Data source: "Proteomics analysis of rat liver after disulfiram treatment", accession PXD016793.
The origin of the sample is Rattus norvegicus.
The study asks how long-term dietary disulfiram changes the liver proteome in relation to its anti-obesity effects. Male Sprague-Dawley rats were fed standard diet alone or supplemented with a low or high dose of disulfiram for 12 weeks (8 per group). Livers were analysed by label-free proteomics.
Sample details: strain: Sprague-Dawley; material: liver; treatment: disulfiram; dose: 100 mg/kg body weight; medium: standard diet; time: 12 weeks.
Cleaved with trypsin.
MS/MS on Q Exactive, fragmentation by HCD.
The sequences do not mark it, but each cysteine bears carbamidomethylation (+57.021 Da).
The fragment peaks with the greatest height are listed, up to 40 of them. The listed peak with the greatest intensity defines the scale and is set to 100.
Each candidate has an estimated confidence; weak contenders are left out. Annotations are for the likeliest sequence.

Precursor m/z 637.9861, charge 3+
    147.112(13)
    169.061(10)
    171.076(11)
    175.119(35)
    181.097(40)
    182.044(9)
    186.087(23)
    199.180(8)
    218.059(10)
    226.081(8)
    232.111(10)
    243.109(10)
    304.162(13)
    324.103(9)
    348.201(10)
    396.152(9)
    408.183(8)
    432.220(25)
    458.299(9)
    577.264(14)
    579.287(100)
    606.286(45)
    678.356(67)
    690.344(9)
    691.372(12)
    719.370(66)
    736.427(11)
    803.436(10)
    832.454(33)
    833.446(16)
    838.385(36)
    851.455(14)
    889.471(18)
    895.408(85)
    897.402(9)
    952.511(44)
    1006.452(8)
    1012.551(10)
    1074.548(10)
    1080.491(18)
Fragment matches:
- 579.287: y_4
- 895.408: y_7
- 678.356: y_5
- 719.370: b_6
- 606.286: b_5
- 838.385: y_6
- 175.119: y_1
- 832.454: b_7
- 432.220: y_3
- 186.087: int GQ
- 889.471: b_8
- 1080.491: y_9
- 304.162: y_2
- 691.372: a_6
- 218.059: int GC
- 348.201: b_3
- 1074.548: b_10
- 243.109: int GQG
- 396.152: int HEE
First choice: PLHEELLGQGCVFQER
How sure: very high, 99%
Calculated monoisotopic mass: 1910.9309 Da | Precursor mass error: +2.9 ppm | Matched intensity: 69% | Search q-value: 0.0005 | Protein match: Sarcosine dehydrogenase, mitochondrial (Sardh, Q64380) | Termini: one end was not made by the enzyme | Residues whose order the peaks leave open: P1-H3